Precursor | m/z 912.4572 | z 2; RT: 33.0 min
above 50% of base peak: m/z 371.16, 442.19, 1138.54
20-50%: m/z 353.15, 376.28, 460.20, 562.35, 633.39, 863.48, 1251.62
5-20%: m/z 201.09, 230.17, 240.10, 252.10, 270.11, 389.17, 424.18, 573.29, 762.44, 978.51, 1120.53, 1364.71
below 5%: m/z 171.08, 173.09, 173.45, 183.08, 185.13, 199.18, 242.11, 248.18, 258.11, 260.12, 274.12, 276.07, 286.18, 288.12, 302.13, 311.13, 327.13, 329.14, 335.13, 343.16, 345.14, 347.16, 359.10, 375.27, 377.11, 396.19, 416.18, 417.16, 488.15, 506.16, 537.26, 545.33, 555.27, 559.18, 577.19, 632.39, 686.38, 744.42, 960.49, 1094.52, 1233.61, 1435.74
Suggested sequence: [Acetyl]-ASSTALIC[Carbamidomethyl]DTEAWK[TMT6plex]
Assignment confidence: 99%
PTMs: acetylation on the N-terminus, carbamidomethylation on C8 and a TMT 6/10/11-plex tag on K14
Intensity explained: 84%
Bonds covered: 12 of 13
Source protein: Glucose-6-phosphate isomerase, cytosolic (PGIC, P34795)
Position in protein: 2-15
Taxon: Arabidopsis thaliana
What each peak is: {"y(1)": 376.28, "y(2)": 562.35, "y(3)": 633.39, "y(4)": 762.44, "y(5)": 863.48, "y(6)": 978.51, "y(7)": 1138.54, "y(8)": 1251.62, "y(9)": 1364.71, "y(10)": 1435.74, "b(2)": 201.09, "b(3)": 288.12, "b(4)": 389.17, "b(5)": 460.20, "b(6)": 573.29, "b(7)": 686.38, "y(2)-NH3": 545.33, "y(4)-H2O": 744.42, "y(6)-H2O": 960.49, "y(7)-H2O": 1120.53, "y(8)-H2O": 1233.61, "b(2)-H2O": 183.08, "b(3)-H2O": 270.11, "b(4)-H2O": 371.16, "b(5)-H2O": 442.19, "b(6)-H2O": 555.27, "a(2)": 173.09, "a(3)": 260.12, "AL internal": 185.13, "IC[Carbamidomethyl] internal": 274.12, "C[Carbamidomethyl]D internal": 276.07, "TAL internal": 286.18, "TEA internal": 302.13, "SSTA internal": 347.16, "C[Carbamidomethyl]DT-H2O internal": 359.10, "C[Carbamidomethyl]DT internal": 377.11, "DTEA internal": 417.16, "C[Carbamidomethyl]DTE internal": 506.16, "intact tag": 230.17}

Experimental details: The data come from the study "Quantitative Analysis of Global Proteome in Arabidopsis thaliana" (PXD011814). The origin of the sample is Arabidopsis thaliana. Conditions of this sample: material: seedling. Proteins were proteolysed with trypsin. The instrument was Q Exactive, and the fragmentation method was HCD.